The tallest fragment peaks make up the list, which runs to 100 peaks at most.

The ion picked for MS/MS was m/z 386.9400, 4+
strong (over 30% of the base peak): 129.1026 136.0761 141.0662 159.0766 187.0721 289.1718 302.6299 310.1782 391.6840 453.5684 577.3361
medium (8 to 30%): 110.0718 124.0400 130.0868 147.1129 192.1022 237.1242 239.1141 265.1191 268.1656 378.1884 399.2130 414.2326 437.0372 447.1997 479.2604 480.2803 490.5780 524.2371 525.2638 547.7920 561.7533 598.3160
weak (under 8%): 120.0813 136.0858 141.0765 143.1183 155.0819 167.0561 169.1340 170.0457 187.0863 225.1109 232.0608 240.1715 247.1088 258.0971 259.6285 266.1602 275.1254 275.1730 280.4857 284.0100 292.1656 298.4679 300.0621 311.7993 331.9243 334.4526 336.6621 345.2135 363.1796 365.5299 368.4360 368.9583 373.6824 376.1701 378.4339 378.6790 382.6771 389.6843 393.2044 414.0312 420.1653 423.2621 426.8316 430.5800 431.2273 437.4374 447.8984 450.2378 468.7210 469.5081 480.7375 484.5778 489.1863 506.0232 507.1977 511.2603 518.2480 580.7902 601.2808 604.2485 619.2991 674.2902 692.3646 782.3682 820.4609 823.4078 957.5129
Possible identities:
* GEYTHHKDPGIYK, probability 0.90
Mods: none
Theoretical neutral mass: 1543.7419 Da
Mass error: -7.1 ppm
Order not fixed by the main ion series: G1-E2
Labelled peaks: 110.0718 immonium H, 129.1026 y1-H2O, 130.0868 y1-NH3, 136.0761 immonium Y, 147.1129 y1, 155.0819 internal PG, 159.0766 a2, 187.0721 b2, 237.1242 internal YT-CO, 239.1141 internal TH, 247.1088 internal YT-H2O, 265.1191 internal YT, 266.1602 internal HK, 268.1656 internal PGI, 275.1254 internal HH, 289.1718 y5++, 292.1656 y2-H2O, 310.1782 y2, 365.5299 y9+++, 399.2130 y10+++, 423.2621 y3, 431.2273 internal PGIY, 453.5684 y11+++, 479.2604 y8++, 480.2803 y4, 518.2480 internal HHKD, 524.2371 b9-H2O++, 547.7920 y9++, 561.7533 b10++, 577.3361 y5, 598.3160 y10++, 692.3646 y6, 820.4609 y7, 957.5129 y8

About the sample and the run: Taxonomy: Homo sapiens. The spectra were recorded with HCD fragmentation.